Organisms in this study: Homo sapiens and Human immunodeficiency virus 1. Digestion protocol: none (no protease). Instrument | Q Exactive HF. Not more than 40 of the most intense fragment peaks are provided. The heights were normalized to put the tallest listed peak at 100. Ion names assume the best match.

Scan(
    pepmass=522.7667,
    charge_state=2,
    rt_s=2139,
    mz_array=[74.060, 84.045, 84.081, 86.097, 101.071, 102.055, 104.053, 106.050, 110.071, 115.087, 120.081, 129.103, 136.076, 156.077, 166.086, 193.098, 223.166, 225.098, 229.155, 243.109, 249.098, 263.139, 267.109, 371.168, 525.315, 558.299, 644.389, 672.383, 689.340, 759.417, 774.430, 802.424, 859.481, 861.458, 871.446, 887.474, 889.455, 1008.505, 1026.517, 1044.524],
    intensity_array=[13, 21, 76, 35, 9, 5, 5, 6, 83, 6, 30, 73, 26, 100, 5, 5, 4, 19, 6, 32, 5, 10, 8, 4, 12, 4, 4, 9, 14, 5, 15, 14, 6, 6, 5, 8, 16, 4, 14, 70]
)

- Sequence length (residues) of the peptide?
  9 residues long.

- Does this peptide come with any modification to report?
  Negative.

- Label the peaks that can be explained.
  156.077 y1, 110.071 H immonium, 1044.524 prec, 86.097 L/I immonium, 243.109 y2, 225.098 y2-H2O, 889.455 b8, 774.430 a7, 802.424 b7, 689.340 b6, 861.458 a8, 871.446 b8-H2O, 104.053 M immonium, 558.299 b5

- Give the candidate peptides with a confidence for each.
  RSNLSMISH
Est. probability: 99%
Alternatives: -
Likely co-fragmented peptide: RASPLFSQH (2+), giving 371.168 y3, 525.315 b5, 672.383 b6, 759.417 b7, 887.474 b8